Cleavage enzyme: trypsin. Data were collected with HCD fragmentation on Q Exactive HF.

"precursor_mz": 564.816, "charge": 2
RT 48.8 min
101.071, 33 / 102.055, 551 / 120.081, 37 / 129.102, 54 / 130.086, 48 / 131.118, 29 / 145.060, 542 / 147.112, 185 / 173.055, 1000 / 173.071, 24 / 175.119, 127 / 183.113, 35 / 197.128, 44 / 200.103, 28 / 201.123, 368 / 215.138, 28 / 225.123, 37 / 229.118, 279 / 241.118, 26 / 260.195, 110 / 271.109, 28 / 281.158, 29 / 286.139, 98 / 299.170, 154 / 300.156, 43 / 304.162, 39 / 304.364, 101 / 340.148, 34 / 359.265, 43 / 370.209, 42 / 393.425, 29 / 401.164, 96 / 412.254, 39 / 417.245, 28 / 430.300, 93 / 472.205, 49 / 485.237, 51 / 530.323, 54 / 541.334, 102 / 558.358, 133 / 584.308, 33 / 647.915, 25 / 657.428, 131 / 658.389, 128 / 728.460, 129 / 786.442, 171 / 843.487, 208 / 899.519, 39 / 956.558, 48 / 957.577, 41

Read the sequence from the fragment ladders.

The precursor at m/z 564.816, charge 2+, has a neutral mass of 1127.617 Da.

Series: y; read from: C-terminus; start: water plus a proton (19.018):
y1 147.112: +128.094 = K
y2 260.195: +113.083 = L/I
y3 359.265: +99.070 = V
y4 430.300: +71.035 = A
y5 558.358: +128.058 = Q
y6 657.428: +99.070 = V
y7 728.460: +71.032 = A
y8 843.487: +115.027 = D
MH+ exceeds the last y ion by 285.14, corresponding to a mass that would fit E + R, or V + W

With a proton (1.007) as the starting point, the b ladder from the N-terminus reads:
b(n) 173.055: +172.048 = a mass that would fit D + G
b(n) 286.139: +113.084 = L/I
b(n) 401.164: +115.025 = D
b(n) 472.205: +71.041 = A

Combined: [gap 172.048]LDAVQAVLK. These steps give only the mass of each gap. I and L are not distinguished.

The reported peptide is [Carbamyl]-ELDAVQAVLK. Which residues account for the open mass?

[Carbamyl]-E weighs 172.048, for the gap of 172.048.
Calculated mass 1127.619 Da; observed 1127.617 Da.

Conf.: strong
Labelled peaks:
* 147.112 = y1
* 260.195 = y2
* 359.265 = y3
* 430.300 = y4
* 558.358 = y5
* 657.428 = y6
* 728.460 = y7
* 843.487 = y8
* 173.055 = b1
* 286.139 = b2
* 401.164 = b3
* 472.205 = b4
* 129.102 = y1-H2O
* 130.086 = y1-NH3
* 541.334 = y5-NH3
* 145.060 = a1
* 200.103 = internal-QA
* 201.123 = internal-LD-CO
* 229.118 = internal-LD
* 299.170 = internal-AVQ
* 300.156 = internal-LDA
* 370.209 = internal-AVQA
* 412.254 = internal-QAVL
* 101.071 = imm. Q
* 102.055 = imm. E